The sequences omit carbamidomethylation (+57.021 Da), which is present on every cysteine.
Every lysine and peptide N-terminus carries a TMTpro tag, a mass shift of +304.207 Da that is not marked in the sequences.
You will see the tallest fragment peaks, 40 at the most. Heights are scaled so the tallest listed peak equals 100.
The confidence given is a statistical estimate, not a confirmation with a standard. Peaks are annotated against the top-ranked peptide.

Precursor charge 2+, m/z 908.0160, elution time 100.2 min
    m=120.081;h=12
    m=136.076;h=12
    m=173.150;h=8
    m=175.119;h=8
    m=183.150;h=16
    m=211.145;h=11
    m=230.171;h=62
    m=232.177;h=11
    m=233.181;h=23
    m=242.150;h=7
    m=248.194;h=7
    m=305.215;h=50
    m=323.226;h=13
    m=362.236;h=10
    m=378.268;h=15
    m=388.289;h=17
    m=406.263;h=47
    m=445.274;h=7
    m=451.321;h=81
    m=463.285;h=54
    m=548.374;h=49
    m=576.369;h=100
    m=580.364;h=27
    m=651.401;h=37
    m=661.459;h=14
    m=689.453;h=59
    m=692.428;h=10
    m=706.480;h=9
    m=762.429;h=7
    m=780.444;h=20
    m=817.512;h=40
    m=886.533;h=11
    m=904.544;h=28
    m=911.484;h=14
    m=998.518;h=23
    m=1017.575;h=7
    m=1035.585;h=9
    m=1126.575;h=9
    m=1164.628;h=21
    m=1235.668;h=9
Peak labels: int. LQ (242.150) | tag ion (305.215) | a1 (378.268) | b1 (406.263) | b2-H2O (445.274) | y1 (451.321) | b2 (463.285) | a3 (548.374) | b3 (576.369) | y2 (580.364) | y3 (651.401) | a4 (661.459) | b4 (689.453) | y4-H2O (762.429) | y4 (780.444) | b5 (817.512) | b6-H2O (886.533) | b6 (904.544) | y5 (911.484) | y6 (998.518) | b7-H2O (1017.575) | b7 (1035.585) | y7 (1126.575) | b8 (1164.628) | b9 (1235.668)
Best candidate: TGLLQSMEAEK
Match confidence: almost certain
Modifications: only the fixed ones; Molecular formula: C66[13C]14H137N15[15N]4O25S; Explained intensity: 76%; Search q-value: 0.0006; Taxon: Rattus norvegicus; Precursor neutral mass: 1814.017 Da

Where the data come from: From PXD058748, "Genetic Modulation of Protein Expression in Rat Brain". The analysed material came from Rattus norvegicus. Sample details: material: whole brain. Cleavage enzyme: trypsin. Fragmentation by HCD; spectra measured on Orbitrap Fusion.